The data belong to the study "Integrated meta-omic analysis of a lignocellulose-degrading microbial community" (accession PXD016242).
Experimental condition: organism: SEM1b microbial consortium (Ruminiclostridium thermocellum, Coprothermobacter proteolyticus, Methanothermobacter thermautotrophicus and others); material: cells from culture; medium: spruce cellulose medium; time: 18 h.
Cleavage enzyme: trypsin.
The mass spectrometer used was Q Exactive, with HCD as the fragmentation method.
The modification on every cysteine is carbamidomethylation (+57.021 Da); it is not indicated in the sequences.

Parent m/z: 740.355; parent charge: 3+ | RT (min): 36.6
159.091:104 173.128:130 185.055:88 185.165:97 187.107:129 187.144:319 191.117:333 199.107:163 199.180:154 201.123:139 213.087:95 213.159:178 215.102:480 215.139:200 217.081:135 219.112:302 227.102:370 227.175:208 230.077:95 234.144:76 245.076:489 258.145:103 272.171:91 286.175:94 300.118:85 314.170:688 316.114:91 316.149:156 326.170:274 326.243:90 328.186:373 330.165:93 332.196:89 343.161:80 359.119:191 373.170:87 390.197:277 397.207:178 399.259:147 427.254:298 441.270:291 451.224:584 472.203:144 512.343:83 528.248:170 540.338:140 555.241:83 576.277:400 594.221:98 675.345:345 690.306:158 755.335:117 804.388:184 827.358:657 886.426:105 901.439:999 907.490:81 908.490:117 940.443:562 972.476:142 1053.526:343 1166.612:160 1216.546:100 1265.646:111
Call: AFINDEITVDEAPEVWNEK [99%]
Mods: none | Calculated mass: 2218.0430 Da | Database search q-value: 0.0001 | Protein: Metal-dependent carboxypeptidase (ctaQ, B5Y9R3) | Position in protein: 361-379 | Protein's organism: Coprothermobacter proteolyticus | Observed mass: 2218.043 Da
Peak labels: 159.091 -> Imm-W, 191.117 -> a2, 219.112 -> b2, 258.145 -> y2-H2O, 316.114 -> internal DEA, 316.149 -> internal TVD, 326.170 -> internal PEV, 332.196 -> b3, 343.161 -> internal IND, 359.119 -> internal NDE, 373.170 -> y3-NH3, 390.197 -> y3, 451.224 -> y7²⁺, 472.203 -> internal INDE, 576.277 -> y4, 675.345 -> y5, 690.306 -> b6, 755.335 -> internal PEVWNE, 804.388 -> y6, 886.426 -> b8-H2O, 901.439 -> y7, 972.476 -> y8, 1216.546 -> y10
Probably mixed in: VDVLLISPDMYSK/2 at m/z 740.39, with 215.102 -> b2, 234.144 -> y2, 314.170 -> b3, 397.207 -> y3, 427.254 -> b4, 528.248 -> y4, 540.338 -> b5, 827.358 -> y7, 940.443 -> y8, 1053.526 -> y9, 1166.612 -> y10